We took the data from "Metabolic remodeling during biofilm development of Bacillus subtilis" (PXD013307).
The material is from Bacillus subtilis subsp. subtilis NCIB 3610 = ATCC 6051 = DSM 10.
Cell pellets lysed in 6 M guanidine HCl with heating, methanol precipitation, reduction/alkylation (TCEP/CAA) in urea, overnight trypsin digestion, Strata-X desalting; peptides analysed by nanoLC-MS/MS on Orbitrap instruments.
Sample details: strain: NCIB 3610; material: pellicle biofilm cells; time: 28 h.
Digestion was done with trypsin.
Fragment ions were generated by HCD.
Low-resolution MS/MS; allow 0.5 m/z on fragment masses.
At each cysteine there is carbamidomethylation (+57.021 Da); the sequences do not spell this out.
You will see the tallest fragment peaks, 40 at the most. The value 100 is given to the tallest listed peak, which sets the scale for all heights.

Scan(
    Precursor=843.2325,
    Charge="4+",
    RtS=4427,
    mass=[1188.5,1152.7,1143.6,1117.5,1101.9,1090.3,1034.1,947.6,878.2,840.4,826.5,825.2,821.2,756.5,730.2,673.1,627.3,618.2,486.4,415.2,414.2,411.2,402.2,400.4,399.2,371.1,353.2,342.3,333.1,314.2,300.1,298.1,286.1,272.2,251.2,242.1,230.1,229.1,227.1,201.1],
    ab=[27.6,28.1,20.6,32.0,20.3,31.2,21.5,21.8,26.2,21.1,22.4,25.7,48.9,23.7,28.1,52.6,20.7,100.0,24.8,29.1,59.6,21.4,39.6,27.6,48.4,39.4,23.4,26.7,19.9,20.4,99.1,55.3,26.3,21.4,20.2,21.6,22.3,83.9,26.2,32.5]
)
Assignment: LDAVLDILSIAKVDELWIQPSSSLLHVPVAK, 45%; LDAVLDIISIAKVDELWIQPSSSLLHVPVAK, 45%
Labelled peaks (first sequence): a2 201.1; b2 229.1; a3 272.2; b3 300.1; b6 2+ 314.2; b4 399.2; y4 414.2; b6 627.3; b20 2+ 1117.5